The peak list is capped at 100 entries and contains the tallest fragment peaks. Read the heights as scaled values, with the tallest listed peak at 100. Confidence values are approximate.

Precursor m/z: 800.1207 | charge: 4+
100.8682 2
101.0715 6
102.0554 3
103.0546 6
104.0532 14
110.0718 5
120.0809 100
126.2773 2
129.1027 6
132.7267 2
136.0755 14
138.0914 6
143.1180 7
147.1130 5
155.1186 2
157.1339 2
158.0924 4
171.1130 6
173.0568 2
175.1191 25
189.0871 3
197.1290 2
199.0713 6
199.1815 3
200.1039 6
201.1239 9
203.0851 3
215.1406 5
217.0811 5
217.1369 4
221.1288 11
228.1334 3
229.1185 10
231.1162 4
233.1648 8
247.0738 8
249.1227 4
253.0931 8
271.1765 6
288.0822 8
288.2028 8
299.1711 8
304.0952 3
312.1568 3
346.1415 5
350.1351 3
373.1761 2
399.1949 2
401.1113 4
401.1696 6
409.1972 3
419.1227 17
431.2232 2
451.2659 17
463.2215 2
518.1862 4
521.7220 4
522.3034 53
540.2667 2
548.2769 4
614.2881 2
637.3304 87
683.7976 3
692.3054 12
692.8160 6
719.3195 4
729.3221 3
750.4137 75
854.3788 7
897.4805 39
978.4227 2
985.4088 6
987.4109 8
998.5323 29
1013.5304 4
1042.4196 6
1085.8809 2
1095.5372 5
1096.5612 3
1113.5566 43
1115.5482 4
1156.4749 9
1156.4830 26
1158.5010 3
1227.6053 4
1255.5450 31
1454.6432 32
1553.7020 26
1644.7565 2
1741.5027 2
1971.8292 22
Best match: DHRTNTEMGNVQAVMDGDIDTFIDAYLR (confidence 99%)
Modifications: none | Calculated mass: 3196.4554 Da | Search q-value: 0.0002 | Protein match: Peptide chain release factor 2 (prfB, P28367) | Measured neutral mass: 3196.454 Da | Stretches of unproven order: D1-H2, T4-E7, M15-D18
Ions assigned: 101.07 [immonium Q], 102.06 [immonium E], 104.05 [immonium M], 110.07 [immonium H], 120.08 [immonium F], 136.08 [immonium Y], 143.12 [int. AV-28], 158.09 [y1-17], 171.11 [int. AV], 173.06 [int. DG], 175.12 [y1], 189.09 [int. DT-28], 199.07 [int. DT-18], 200.10 [int. QA], 201.12 [int. DI-28], 217.08 [int. DT], 221.13 [int. TF-28], 228.13 [int. VQ], 229.12 [int. DI], 231.12 [int. VM], 247.07 [int. MD], 249.12 [int. TF], 253.09 [b2], 271.18 [y2-17], 288.08 [int. DGD], 288.20 [y2], 299.17 [int. VQA], 304.10 [int. MDG], 346.14 [int. VMD], 350.14 [int. DAY], 401.17 [int. DGDI], 409.20 [b3], 419.12 [int. MDGD], 451.27 [y3], 463.22 [int. IDAY], 521.72 [b9^2], 522.30 [y4], 548.28 [y9-18^2], 637.33 [y5], 683.80 [b12-17^2], 692.31 [b12^2], 750.41 [y6], 854.38 [b7], 897.48 [y7], 985.41 [b8], 998.53 [y8], 1095.54 [y9-18], 1113.56 [y9], 1156.48 [b10], 1255.55 [b11], 1454.64 [b13], 1553.70 [b14], 1644.76 [y14], 1971.83 [b18]

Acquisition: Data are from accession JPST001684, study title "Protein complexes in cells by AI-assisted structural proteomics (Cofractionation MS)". This one is from Bacillus subtilis subsp. subtilis str. 168. Recorded for this sample: strain: 168. Proteins were subjected to digestion with trypsin. Spectra were acquired on Q Exactive.